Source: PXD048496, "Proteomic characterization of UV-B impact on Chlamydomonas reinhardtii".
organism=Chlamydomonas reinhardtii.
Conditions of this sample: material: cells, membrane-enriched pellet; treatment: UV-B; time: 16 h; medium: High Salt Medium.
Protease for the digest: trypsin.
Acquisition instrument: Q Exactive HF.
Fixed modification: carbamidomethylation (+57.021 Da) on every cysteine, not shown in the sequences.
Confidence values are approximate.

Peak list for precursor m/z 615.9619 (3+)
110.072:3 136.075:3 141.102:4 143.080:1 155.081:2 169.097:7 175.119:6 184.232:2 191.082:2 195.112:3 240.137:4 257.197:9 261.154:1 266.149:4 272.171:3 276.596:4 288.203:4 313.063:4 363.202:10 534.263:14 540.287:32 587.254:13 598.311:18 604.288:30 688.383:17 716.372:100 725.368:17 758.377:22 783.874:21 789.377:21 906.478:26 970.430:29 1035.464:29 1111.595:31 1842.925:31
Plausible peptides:
  APPPAPGGAPPM[Oxidation]GQPM[Oxidation]GQR	0.90
Molecular formula: C78H124N24O24S2; Calculated monoisotopic mass: 1844.8662 Da; Precursor error: -1.2 ppm; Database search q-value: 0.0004; Protein: Dynamin-related GTPase (CHLRE_02g079550v5, A0A2K3E0G2); Location: 840-858
Peaks accounted for: {"141.102": "a2", "169.097": "b2", "175.119": "y1", "266.149": "b3", "363.202": "b4", "540.287": "y5-CH4SO", "587.254": "y5-NH3", "604.288": "y5", "716.372": "b9", "725.368": "y7-CH4SO", "789.377": "y7"}